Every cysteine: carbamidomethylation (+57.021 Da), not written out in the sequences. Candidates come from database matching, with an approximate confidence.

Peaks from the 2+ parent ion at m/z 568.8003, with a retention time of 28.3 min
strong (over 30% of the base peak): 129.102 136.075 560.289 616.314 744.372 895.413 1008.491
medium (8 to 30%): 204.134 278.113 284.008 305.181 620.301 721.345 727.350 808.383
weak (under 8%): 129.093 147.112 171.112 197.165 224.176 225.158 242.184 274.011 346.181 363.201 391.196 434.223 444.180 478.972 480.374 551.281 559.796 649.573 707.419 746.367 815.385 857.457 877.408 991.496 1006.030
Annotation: y(1) 147.112, y(2) 204.134, y(3) 305.181, y(4) 434.223, y(5) 620.301, y(6) 721.345, y(7) 808.383, y(8) 895.413, y(9) 1008.491, b(2) 242.184, y(1)-H2O 129.102, y(8)-H2O 877.408, b(2)-H2O 224.176, b(2)-NH3 225.158, b(7)-NH3 815.385, precursor-H2O(2+) 559.796, precursor-NH3(2+) 560.289
First choice: KLSSTWETGK
Match confidence: very high
Calculated monoisotopic mass: 1135.5873 Da
Mass error: -1.1 ppm
Explained intensity: 58%
Protein's organism: Homo sapiens

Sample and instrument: The sample analysed here came from Homo sapiens. MS/MS fragmentation: HCD.